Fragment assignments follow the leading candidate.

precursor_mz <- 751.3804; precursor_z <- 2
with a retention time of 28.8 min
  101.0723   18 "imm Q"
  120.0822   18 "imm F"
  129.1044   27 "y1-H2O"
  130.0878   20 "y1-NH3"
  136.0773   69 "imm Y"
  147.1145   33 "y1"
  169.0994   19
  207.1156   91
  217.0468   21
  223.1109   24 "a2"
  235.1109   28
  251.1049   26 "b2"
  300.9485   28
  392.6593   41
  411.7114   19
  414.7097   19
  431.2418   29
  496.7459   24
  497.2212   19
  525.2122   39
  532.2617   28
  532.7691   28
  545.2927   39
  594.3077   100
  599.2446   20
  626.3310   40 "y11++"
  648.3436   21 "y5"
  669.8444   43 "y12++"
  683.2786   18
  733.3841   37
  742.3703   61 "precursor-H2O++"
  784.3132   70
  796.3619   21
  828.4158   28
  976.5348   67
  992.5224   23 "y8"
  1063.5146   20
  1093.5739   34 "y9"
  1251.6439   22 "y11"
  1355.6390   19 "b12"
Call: YSGTTTSRPQFEK, confident, 99%
Precursor mass error: +16.9 ppm
Matched intensity: 37%
Backbone bonds with an ion: 6 of 12
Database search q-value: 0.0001
Taxon: Leuconostoc gasicomitatum
Observed mass: 1500.746 Da
Residues the ladder does not order: G3-T4, T6-R8, P9-E12

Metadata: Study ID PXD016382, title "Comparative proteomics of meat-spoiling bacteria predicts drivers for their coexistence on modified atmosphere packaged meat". Conditions of this sample: material: bacterial cells; medium: meat simulation medium; time: exponential growth phase. Peptides were generated by digestion with trypsin. Instrument and fragmentation method: Q Exactive HF-X, HCD.